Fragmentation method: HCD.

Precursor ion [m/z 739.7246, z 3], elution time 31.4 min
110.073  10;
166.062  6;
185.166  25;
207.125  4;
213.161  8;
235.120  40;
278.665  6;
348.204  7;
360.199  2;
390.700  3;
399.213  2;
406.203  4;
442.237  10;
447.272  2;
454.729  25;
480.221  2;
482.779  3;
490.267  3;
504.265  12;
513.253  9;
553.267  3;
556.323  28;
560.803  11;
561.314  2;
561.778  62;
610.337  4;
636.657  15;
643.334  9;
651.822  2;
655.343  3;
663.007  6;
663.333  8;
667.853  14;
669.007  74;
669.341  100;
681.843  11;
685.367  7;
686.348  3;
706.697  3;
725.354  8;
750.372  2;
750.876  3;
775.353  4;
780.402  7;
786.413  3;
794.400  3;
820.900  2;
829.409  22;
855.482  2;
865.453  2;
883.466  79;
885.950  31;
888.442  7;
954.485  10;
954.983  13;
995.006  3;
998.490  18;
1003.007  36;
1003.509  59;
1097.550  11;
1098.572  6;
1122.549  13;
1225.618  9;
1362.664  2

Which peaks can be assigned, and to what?
- imm(H), 110.07
- a2, 185.17
- internal PH-CO, 207.13
- b2, 213.16
- internal PH, 235.12
- y6++, 278.67
- internal LPH, 348.20
- y4, 360.20
- y9++, 442.24
- b4, 447.27
- internal HQVD, 480.22
- y6, 556.32
- b10++, 560.80
- b11++, 610.34
- y18+++, 636.66
- internal PHIASH, 643.33
- b12++, 667.85
- y19+++, 669.01
- y19+++ M+1, 669.34
- y13++, 681.84
- y7, 685.37
- y20+++, 706.70
- y14++, 750.37
- y14++ M+1, 750.88
- y8, 786.41
- y16-NH3++, 820.90
- y16++, 829.41
- b8, 855.48
- y9-H2O, 865.45
- y9, 883.47
- y17++, 885.95
- y18++, 954.49
- y18++ M+1, 954.98
- y10, 998.49
- y19++, 1003.01
- y19++ M+1, 1003.51
- y11, 1097.55
- y12, 1225.62

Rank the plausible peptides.
VLPHIASHHQVDPTEPVGGAR
P(correct): 0.99